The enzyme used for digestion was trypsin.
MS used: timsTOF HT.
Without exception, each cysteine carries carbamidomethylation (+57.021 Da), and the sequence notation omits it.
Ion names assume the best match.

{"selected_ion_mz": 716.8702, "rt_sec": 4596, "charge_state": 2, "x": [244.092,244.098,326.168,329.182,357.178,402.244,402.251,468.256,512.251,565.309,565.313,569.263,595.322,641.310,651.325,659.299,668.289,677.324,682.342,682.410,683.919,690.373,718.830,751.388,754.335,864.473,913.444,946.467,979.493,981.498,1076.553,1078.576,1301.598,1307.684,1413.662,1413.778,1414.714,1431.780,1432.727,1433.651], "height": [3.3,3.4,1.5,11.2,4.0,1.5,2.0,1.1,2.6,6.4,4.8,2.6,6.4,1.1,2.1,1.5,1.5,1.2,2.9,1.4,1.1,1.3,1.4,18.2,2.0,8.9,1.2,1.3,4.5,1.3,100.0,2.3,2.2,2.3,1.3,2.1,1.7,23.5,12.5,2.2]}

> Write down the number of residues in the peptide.
12 residues.

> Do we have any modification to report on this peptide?
The answer is no.

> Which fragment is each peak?
402.244 y3 +QVR
565.309 y4 +Y
751.388 y5 +W
864.473 y6 +I
979.493 y7 +D
1076.553 y8 +P
595.322 y9^2 +I
244.092 b3 +AGD
357.178 b4 +I
569.263 b6 +PD
682.342 b7 +I
329.182 a4
1432.727 prec
326.168 internal DIP
512.251 internal PDIW

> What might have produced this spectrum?
1. AGDIPDIWYQVR - 99%